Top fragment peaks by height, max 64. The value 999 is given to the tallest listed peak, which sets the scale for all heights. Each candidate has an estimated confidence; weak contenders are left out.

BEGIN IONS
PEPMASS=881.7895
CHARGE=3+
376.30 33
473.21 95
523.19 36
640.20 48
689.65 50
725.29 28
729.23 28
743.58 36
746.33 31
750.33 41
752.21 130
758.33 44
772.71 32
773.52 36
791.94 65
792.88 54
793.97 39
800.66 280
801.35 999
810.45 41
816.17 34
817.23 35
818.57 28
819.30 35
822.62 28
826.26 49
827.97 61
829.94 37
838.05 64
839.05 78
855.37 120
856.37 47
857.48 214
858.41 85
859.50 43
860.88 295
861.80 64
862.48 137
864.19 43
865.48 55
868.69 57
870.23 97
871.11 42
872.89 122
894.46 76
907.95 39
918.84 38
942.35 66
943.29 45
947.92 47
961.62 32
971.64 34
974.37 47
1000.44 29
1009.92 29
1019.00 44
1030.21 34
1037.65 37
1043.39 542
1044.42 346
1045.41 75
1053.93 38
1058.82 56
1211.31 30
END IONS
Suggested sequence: (tmt)-QVDEGVWPPPNNLLSQS(ph)PK(tmt)
Confidence in the match: 0.95
Modified residues: a TMT 6/10/11-plex tag on the N-terminus, phosphorylation on S17 and a TMT 6/10/11-plex tag on K19 | Monoisotopic mass: 2642.3511 Da | Bond coverage: 7 of 18 | Species: Homo sapiens | Precursor neutral mass: 2642.347 Da | Order not shown by the fragments: Q1-G5, P8-L14, S15-Q16
Fragment ions: {"376.30": "y1", "473.21": "y2", "640.20": "y3", "855.37": "y5", "801.35": "y12(2+)", "758.33": "b5", "857.48": "b6", "1043.39": "b7", "750.33": "y4-H2O", "870.23": "y6-H3PO4", "752.21": "y11(2+) or y12-H3PO4(2+)", "856.37": "y5 iso1", "858.41": "b6 iso1", "871.11": "y6-H3PO4 iso1", "1044.42": "b7 iso1"}

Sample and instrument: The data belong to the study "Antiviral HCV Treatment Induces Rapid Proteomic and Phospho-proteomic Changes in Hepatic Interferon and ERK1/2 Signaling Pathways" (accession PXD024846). The biological source of the sample is Homo sapiens. Recorded for this sample: material: liver biopsy; clinical group: chronic hepatitis C virus infection; treatment: before and after direct-acting antiviral therapy mixed in TMT plex. Acquisition was done on Orbitrap Fusion. Fragments were measured at unit resolution, so match them within 0.5 m/z.